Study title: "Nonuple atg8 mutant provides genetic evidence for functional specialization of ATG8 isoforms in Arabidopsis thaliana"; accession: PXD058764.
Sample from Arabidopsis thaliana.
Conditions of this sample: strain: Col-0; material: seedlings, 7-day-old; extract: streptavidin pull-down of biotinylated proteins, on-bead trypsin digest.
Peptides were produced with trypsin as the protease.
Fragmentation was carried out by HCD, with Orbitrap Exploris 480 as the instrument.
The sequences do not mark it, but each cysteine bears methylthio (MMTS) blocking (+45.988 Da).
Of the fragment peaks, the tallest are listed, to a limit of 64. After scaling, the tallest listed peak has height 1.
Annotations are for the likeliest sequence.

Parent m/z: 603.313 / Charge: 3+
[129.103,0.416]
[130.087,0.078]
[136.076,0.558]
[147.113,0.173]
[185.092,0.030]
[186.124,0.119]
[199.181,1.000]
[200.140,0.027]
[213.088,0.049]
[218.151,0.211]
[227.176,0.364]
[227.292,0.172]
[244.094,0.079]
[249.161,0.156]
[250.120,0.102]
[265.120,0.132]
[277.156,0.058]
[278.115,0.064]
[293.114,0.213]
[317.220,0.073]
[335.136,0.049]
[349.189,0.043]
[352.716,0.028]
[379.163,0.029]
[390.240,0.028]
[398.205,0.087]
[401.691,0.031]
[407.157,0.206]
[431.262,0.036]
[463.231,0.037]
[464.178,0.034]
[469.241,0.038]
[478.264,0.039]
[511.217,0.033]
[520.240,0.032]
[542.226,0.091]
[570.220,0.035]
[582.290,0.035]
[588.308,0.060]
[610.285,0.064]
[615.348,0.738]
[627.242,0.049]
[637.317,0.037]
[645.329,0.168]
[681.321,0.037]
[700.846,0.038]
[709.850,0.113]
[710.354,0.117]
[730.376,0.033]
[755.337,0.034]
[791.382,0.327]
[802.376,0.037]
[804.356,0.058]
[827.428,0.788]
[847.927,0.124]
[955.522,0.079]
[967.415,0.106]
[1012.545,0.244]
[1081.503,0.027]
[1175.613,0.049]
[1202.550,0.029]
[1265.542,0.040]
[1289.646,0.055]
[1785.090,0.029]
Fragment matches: y1 +K 147.113; y2 +A 218.151; y3 +V 317.220; y4 +N 431.262; y6 +PS 615.348; y7 +D 730.376; y8 +P 827.428; y9 +K 955.522; y9^2 478.264; y10 +G 1012.545; y11 +Y 1175.613; y11^2 588.308; y12 +N 1289.646; y12^2 645.329; y13^2 +E 709.850; y14^2 +Y 791.382; y15^2 +L 847.927; b2 +IL 227.176; b3 +Y 390.240; y1-H2O 129.103; y1-NH3 130.087; y2-H2O 200.140; y13-H2O^2 700.846; a2 199.181; int PS 185.092; int GK 186.124; int PD 213.088; int EN 244.094; int LY-CO 249.161; int NY-CO 250.120; int YE-CO 265.120; int LY 277.156; int NY 278.115; int YE 293.114; int NYG 335.136; int YGK 349.189; int GKPD 398.205; int YEN 407.157; int NYGK 463.231; int ENYG 464.178; int PSNVA 469.241; int PDPSN 511.217; int LYEN 520.240; int YENY 570.220; int PDPSNV 610.285; Imm-Y 136.076; y13^2 13C 710.354
Best candidate: ILYENYGKPDPSNVAK
Conf.: firm
Mods: none | Molecular formula: C82H126N20O26 | Cleavages seen: 14 of 15 | Observed mass: 1806.917 Da | Residues whose order the peaks leave open: P11-S12